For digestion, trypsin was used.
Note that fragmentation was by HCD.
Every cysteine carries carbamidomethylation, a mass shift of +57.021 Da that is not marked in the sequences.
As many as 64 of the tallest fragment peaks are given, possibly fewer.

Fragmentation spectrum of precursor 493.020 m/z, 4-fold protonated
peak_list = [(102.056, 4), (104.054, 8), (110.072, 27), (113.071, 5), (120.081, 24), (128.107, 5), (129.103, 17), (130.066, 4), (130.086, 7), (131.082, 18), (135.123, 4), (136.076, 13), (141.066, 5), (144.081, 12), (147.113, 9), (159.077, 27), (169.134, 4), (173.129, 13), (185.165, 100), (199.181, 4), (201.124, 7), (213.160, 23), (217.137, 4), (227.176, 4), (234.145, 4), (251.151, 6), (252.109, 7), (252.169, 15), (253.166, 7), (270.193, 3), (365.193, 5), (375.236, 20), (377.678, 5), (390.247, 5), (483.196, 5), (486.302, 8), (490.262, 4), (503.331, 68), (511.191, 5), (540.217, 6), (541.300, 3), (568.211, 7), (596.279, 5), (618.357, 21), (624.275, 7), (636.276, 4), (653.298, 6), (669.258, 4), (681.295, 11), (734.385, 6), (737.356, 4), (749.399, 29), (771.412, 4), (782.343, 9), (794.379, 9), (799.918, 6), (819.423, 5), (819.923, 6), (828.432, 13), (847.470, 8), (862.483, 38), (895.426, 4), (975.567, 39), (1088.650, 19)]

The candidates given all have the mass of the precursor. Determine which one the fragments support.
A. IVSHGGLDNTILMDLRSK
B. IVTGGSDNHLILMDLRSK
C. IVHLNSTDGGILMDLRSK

Result: B, IVTGGSDNHLILMDLRSK.

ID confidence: 99%
Assigned peaks: 147.113 [y1+] | 234.145 [y2+] | 390.247 [y3+] | 503.331 [y4+] | 252.169 [y4++] | 618.357 [y5+] | 749.399 [y6+] | 862.483 [y7+] | 975.567 [y8+] | 1088.650 [y9+] | 771.412 [y13++] | 799.918 [y14++] | 828.432 [y15++] | 213.160 [b2+] | 129.103 [y1-H2O+] | 130.086 [y1-NH3+] | 486.302 [y4-NH3+] | 819.423 [y15-H2O++] | 819.923 [y15-NH3++] | 185.165 [a2+] | 131.082 [internal-TG-CO] | 141.066 [internal-TG-H2O] | 159.077 [internal-TG] | 173.129 [internal-VT-CO] | 199.181 [internal-LI-CO] | 201.124 [internal-VT] | 227.176 [internal-LI] | 251.151 [internal-HL] | 252.109 [internal-NH] | 270.193 [internal-LR] | 365.193 [internal-NHL] | 104.054 [immonium M] | 110.072 [immonium H]